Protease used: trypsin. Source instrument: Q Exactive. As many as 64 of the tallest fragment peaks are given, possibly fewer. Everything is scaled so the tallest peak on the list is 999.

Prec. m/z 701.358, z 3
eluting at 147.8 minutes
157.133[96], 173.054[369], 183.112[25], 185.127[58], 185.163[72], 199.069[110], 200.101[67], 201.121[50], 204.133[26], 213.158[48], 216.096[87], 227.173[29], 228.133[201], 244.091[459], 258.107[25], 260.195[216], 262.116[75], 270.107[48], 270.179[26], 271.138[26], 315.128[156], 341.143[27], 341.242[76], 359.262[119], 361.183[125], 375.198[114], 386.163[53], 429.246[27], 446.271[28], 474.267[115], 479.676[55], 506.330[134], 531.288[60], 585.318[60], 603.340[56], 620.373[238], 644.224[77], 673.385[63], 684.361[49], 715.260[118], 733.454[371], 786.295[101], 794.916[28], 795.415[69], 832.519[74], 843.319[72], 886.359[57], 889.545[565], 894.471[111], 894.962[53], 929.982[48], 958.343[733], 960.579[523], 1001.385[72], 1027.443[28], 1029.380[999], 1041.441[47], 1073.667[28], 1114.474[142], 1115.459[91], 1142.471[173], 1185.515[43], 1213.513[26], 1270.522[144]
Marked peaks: y2 +LK at 260.195; y3 +V at 359.262; y4 +F at 506.330; y5 +N at 620.373; y6 +L at 733.454; y7 +V at 832.519; y8 +G at 889.545; y9 +A at 960.579; y10 +I at 1073.667; y15 2+ at 794.916; y18 2+ +AAQ at 929.982; b2 +DG at 173.054; b3 +A at 244.091; b4 +A at 315.128; b5 +A at 386.163; b10 at 958.343; b11 +A at 1029.380; b12 +I at 1142.471; b14 +AG at 1270.522; y5-NH3 at 603.340; a3 at 216.096; a11 at 1001.385; a12 at 1114.474; int. AI-CO at 157.133; int. AI at 185.127; int. VL-CO at 185.163; int. AQ at 200.101; int. VL at 213.158; int. LN at 228.133; int. NF at 262.116; int. GVL at 270.179; int. AAQ at 271.138; int. NFV at 361.183; int. LNF at 375.198; int. VLNF at 474.267
Possible sequences:
#1 DGAAAQYGSDAIAGVLNFVLK + a sodium ion in place of a proton (+21.982 Da) (site open) (high)
Precursor neutral mass: 2101.052 Da